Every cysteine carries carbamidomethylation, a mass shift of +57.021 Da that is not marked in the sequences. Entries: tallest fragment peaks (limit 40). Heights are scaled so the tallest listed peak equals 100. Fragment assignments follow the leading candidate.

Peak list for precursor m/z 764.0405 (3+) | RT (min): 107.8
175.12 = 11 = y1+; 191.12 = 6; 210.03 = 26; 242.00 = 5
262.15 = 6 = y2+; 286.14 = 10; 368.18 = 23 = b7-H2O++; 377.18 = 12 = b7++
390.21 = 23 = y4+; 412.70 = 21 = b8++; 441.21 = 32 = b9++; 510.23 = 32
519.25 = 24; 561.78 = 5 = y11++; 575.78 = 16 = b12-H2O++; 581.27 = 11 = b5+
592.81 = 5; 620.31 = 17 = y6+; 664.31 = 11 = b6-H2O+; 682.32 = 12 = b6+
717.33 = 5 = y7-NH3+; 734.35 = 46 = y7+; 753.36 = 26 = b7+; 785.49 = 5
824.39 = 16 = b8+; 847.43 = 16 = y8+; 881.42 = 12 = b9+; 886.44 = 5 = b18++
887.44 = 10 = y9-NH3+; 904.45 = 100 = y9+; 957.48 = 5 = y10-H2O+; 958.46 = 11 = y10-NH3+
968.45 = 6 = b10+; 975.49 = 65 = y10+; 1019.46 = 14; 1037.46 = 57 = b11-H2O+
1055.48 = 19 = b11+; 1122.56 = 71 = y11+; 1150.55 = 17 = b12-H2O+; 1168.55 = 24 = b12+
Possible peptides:
- HTDNLTAAGSSIFAGLNTEGASR (prob. 99%)
PTMs: none; Chemical formula: C95H152N30O36; Calculated monoisotopic mass: 2289.0986 Da; Precursor error: +0.5 ppm; Matched intensity: 85%

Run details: The digesting enzyme was trypsin. Measurements were performed with Q Exactive as the instrument.